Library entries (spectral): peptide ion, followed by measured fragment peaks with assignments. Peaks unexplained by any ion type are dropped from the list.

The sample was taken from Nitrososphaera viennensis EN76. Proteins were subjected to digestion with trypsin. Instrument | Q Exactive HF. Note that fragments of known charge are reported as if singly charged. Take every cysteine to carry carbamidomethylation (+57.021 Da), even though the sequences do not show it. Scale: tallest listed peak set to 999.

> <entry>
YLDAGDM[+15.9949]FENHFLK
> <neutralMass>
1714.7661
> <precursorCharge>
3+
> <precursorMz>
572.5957
ProductMz,Relative,label
120.081,88,immonium F
129.102,71,y1-H2O
130.086,68,y1-NH3
136.076,999,immonium Y
147.113,145,y1
159.076,79,internal DA-CO
187.071,74,internal DA
201.123,26,internal LD-CO
229.118,53,internal LD
244.092,31,internal EN
249.159,431,a2
260.197,82,y2
277.154,45,b2
320.090,25,internal GDM[+15.9949]
359.119,40,internal DAGD
407.264,81,y3
528.218,25,internal FENH
658.364,82,y5
787.411,55,y6
934.476,109,y7
1253.559,116,y10
1324.595,91,y11
1375.625,76,y12-CH4SO
1439.620,121,y12
//
P(correct): 99%

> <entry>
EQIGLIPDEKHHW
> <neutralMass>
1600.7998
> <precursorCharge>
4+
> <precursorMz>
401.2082
ProductMz,Relative,label
159.092,213,immonium W
205.097,76,y1
240.098,127,b2-H2O
258.109,117,b2
342.156,229,y2
343.197,111,a3
353.183,169,b3-H2O
410.204,266,b4-H2O
428.214,187,b4
479.215,96,y3
513.304,103,a5
541.299,155,b5
736.353,156,y5
851.380,278,y6
930.421,96,y7-H2O
948.432,999,y7
//
P(correct): 99%

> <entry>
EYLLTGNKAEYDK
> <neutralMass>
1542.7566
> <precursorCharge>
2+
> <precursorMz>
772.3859
ProductMz,Relative,label
129.102,195,y1-H2O
130.086,96,y1-NH3
136.076,134,immonium Y
147.113,252,y1
244.128,53,y2-H2O
262.139,152,y2
265.118,679,a2
275.103,121,b2-H2O
277.155,71,internal YL
293.113,933,b2
388.186,198,b3-H2O
406.197,479,b3
425.202,152,y3
513.248,163,y9++
554.246,91,y4
569.789,141,y10++
617.327,97,y11-H2O++
625.281,231,y5
707.861,91,y12++
924.440,564,y8
1025.489,999,y9
1138.574,585,y10
1251.657,228,y11
1543.760,659,prec
//
P(correct): 99%

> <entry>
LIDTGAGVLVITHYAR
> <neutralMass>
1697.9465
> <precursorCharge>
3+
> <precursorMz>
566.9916
ProductMz,Relative,label
136.076,68,immonium Y
175.119,77,y1
199.180,903,a2
227.175,149,b2
256.093,127,internal DTG-H2O
274.103,96,internal DTG
546.278,172,y4
647.326,404,y5
760.410,669,y6
859.479,581,y7
972.562,999,y8
1071.632,113,y9
1128.652,427,y10
1256.709,158,y12
1357.758,106,y13
1472.784,111,y14
//
P(correct): 99%

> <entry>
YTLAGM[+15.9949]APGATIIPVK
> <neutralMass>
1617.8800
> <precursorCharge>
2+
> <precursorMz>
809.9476
ProductMz,Relative,label
129.102,212,y1-H2O
136.076,379,immonium Y
147.113,270,y1
226.118,208,internal APG
237.124,142,a2
247.108,205,b2-H2O
265.118,304,b2
276.100,145,internal AGM[+15.9949]
343.234,725,y3
360.191,466,b3-H2O
378.202,129,b3
440.251,142,internal PGATI
456.319,182,y4
553.334,259,internal PGATII
895.556,999,y9
966.599,176,y10
1170.657,212,y12
//
P(correct): 99%